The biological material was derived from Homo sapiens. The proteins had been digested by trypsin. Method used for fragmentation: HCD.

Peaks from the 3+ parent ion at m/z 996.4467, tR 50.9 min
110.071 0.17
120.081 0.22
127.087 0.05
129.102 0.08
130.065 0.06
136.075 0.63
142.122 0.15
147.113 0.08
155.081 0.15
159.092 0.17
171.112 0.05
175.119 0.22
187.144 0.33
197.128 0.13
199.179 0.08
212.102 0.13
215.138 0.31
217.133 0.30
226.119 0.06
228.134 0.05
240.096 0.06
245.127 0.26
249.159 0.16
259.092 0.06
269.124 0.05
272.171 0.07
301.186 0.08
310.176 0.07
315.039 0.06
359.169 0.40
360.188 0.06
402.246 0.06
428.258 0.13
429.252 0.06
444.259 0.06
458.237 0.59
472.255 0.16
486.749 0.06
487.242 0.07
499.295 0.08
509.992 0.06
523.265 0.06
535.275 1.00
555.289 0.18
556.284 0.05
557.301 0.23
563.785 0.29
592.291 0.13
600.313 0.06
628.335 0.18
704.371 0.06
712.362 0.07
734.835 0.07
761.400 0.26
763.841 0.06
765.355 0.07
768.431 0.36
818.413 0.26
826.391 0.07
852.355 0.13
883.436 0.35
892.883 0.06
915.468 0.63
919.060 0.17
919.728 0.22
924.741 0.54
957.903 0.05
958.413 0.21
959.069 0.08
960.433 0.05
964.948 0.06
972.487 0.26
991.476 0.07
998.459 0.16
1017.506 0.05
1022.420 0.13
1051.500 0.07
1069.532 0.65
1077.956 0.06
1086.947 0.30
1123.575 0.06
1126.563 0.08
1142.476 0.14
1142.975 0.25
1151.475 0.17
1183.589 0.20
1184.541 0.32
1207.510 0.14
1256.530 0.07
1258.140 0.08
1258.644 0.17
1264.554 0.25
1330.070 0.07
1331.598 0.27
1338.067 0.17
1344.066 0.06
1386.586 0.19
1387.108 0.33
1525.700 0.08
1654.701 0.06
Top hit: ITPFNLQEEMEEGHFDADGNYFLNR isolated at M+1 (confidence 90%)
Mods: none | Molecular formula: C132H188N34O44S | Theoretical neutral mass: 2985.3239 Da | Cleavages seen: 17 of 24 | Species: Homo sapiens | Observed mass: 2986.318 Da (M+1 peak)
Fragment annotation: [(110.071, "H immonium"), (120.081, "F immonium"), (136.075, "Y immonium"), (175.119, "y1"), (187.144, "a2"), (197.128, "b2-H2O"), (215.138, "b2"), (359.169, "internal PFN"), (402.246, "y3"), (472.255, "internal PFNL"), (555.289, "b5-H2O"), (556.284, "b5-NH3"), (600.313, "internal PFNLQ"), (734.835, "y12++"), (883.436, "y7"), (924.741, "y23+++"), (957.903, "y16++"), (958.413, "y24+++"), (998.459, "y8"), (1022.420, "y17++"), (1051.500, "y9-H2O"), (1077.956, "y18-H2O++"), (1086.947, "y18++"), (1142.476, "y19-NH3++"), (1142.975, "y19-NH3++ isotope"), (1184.541, "y10"), (1207.510, "y20++"), (1264.554, "y21++"), (1331.598, "y11"), (1338.067, "y22++"), (1386.586, "y23++"), (1525.700, "y13"), (1654.701, "y14")]